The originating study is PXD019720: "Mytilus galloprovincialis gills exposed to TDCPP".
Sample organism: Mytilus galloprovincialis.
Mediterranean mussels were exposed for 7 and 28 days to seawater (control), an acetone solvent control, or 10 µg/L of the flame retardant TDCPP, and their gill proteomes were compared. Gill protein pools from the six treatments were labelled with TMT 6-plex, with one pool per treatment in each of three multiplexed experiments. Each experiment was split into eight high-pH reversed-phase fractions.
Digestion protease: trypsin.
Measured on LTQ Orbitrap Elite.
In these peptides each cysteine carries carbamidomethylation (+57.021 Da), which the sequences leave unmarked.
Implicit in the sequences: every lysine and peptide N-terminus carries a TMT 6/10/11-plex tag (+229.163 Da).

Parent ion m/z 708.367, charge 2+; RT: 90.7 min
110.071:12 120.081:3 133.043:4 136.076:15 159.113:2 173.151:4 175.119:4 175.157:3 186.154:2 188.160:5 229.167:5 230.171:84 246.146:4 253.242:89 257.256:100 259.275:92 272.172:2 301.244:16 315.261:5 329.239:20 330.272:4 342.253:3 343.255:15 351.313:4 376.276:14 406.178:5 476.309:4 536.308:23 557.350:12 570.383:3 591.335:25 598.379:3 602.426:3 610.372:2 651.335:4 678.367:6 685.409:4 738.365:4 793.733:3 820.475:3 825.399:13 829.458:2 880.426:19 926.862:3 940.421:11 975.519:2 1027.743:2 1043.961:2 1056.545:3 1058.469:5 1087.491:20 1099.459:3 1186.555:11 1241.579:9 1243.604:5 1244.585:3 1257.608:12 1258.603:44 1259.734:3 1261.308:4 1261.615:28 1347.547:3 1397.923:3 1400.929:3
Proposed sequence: VFDSSDCK (confidence 0.99)
Calculated mass: 1414.7168 Da
Intensity explained: 33%
Bonds covered: 7 of 7
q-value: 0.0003
Precursor neutral mass: 1414.719 Da
Order not shown by the fragments: none
Annotated peaks: 120.081 (imm(F)), 133.043 (imm(C(cam))), 230.171 (whole tag), 301.244 (a1), 329.239 (b1), 376.276 (y1), 476.309 (b2), 536.308 (y2), 591.335 (b3), 651.335 (y3), 678.367 (b4), 738.365 (y4), 825.399 (y5), 880.426 (b6), 940.421 (y6), 1087.491 (y7)